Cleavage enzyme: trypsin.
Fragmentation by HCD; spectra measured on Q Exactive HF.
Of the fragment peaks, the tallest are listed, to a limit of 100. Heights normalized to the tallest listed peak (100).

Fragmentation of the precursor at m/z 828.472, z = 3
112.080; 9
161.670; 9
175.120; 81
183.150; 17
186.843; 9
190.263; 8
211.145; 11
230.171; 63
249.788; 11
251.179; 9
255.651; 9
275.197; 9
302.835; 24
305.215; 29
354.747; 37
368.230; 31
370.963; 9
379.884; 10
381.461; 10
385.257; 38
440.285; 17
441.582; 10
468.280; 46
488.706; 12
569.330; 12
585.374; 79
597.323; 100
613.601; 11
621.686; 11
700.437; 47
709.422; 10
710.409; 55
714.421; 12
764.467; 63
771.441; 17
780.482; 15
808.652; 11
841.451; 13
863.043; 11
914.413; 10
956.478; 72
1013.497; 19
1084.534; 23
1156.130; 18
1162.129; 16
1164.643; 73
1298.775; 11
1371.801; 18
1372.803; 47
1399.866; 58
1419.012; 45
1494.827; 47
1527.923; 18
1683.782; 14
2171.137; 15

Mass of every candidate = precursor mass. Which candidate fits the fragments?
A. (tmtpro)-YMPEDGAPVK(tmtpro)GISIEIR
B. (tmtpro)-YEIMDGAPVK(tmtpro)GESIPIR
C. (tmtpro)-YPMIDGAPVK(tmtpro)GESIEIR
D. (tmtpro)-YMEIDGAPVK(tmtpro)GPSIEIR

B
A count of matched b and y ions gives 2 for A, 16 for B, 2 for C and 12 for D.

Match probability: 99%
Identified fragments:
ion	m/z
y1	175.12
y3	385.26
y5	585.37
y6	714.42
y7	771.44
y10	1399.87
y10²⁺	700.44
y12	1527.92
y12²⁺	764.47
b1	468.28
b2	597.32
b3	710.41
b4	841.45
b5	956.48
b6	1013.50
b7	1084.53
y3-NH3	368.23
a1	440.29
a2	569.33
internal IP-CO	183.15
internal IP	211.15
tag ion	305.22